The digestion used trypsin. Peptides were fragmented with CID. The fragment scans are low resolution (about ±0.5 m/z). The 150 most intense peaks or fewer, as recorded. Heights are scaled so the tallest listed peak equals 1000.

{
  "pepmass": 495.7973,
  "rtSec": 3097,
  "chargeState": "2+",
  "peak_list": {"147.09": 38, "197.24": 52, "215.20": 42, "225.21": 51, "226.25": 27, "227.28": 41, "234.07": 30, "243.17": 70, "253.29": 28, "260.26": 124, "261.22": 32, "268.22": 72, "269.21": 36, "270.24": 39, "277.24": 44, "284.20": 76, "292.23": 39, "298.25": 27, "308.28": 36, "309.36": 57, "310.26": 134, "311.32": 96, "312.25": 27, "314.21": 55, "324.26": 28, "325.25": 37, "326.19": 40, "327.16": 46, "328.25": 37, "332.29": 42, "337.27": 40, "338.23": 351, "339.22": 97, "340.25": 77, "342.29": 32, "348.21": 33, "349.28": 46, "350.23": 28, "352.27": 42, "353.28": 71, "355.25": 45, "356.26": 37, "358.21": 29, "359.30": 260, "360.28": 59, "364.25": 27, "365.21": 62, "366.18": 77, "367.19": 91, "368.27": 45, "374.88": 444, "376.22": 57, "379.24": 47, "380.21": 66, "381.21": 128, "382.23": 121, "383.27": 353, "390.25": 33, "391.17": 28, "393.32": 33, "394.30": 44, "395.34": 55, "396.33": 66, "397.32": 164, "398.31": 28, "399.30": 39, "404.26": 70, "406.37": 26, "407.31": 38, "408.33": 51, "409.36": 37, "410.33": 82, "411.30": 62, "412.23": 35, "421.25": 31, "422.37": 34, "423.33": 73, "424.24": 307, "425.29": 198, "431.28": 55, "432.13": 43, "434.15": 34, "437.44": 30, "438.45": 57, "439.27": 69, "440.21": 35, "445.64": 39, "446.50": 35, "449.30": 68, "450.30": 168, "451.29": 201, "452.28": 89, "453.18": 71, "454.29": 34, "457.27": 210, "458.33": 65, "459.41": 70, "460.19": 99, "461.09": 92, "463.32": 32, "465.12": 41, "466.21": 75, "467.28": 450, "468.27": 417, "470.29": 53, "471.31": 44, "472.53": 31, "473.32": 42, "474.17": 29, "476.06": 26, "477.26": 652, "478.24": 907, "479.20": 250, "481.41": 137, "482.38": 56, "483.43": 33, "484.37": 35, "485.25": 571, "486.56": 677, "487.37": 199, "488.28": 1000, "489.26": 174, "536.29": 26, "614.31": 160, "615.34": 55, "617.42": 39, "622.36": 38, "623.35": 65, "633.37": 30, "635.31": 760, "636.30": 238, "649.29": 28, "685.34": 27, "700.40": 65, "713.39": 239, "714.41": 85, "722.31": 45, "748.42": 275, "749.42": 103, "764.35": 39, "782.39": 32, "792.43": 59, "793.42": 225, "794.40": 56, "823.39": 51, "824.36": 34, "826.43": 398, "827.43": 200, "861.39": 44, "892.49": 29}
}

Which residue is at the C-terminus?
K, that is, lysine.

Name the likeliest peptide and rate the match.
ELLFEVIK
Chance of being right: 0.99

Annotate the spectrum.
y1 = 147.09 | y2 = 260.26 | b3-H2O = 338.23 | y3 = 359.30 | y3 iso1 = 360.28 | y6^2 = 374.88 | b4-H2O = 485.25 | parent-H2O^2 = 486.56 | y4 = 488.28 | y4 iso1 = 489.26 | b5-H2O = 614.31 | b5-H2O iso1 = 615.34 | y5 = 635.31 | y5 iso1 = 636.30 | b6-H2O = 713.39 | b6-H2O iso1 = 714.41 | y6 = 748.42 | y6 iso1 = 749.42 | b7-H2O = 826.43 | b7-H2O iso1 = 827.43

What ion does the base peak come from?
Identity of m/z 488.28: y4 - the last 4 residues (EVIK), charge 1+.

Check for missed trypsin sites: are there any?
Missed sites: 0.

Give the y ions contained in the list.
y1, y2, y3, y4, y5 and y6.